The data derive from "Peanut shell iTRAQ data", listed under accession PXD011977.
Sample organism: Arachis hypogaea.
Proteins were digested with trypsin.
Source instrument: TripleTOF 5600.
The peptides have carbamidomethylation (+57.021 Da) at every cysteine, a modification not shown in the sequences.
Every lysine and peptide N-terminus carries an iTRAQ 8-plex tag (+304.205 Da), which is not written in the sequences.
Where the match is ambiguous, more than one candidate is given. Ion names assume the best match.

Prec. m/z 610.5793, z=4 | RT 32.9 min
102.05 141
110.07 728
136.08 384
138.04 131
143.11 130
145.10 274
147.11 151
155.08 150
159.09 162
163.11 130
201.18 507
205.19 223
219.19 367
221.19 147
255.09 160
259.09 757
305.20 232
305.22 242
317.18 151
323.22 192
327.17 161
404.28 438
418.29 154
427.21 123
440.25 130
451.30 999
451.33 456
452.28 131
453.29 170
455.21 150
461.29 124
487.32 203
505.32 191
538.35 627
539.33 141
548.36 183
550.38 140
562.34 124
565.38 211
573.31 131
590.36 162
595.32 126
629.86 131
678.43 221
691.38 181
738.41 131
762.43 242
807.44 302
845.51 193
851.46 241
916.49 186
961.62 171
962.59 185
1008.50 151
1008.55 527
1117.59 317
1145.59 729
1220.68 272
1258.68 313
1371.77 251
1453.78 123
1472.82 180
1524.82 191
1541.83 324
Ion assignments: 451.33 [y1 +K], 538.35 [y2 +S], 305.20 [y3^2 +A], 738.41 [y4 +E], 404.28 [b1 +V], 505.32 [b2 +T], 845.51 [b5 +WPG], 1008.55 [b6 +Y], 1145.59 [b7 +H], 573.31 [b7^2], 1258.68 [b8 +I], 629.86 [b8^2], 1371.77 [b9 +I], 1472.82 [b10 +T], 851.46 [b13^2 +SAA], 487.32 [b2-H2O], 1541.83 [b11-H2O], 455.21 [int PGYH], 102.05 [immonium E], 110.07 [immonium H], 136.08 [immonium Y], 305.22 [tag ion]
Ranked matches:
1. VTWPGYHIITSAAEASK, probability 0.99
PTMs: only the fixed ones | Elemental formula: C98[13C]14H175N27[15N]2O31 | Mass error: -22.0 ppm | Intensity explained: 43% | Bond coverage: 12 of 16 | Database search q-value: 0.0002 | Protein: Pectinesterase (Ahy_A05g025042, A0A445D7V0) | Species: Arachis hypogaea | Observed mass: 2438.288 Da | Residues the ladder does not order: W3-G5, S11-A13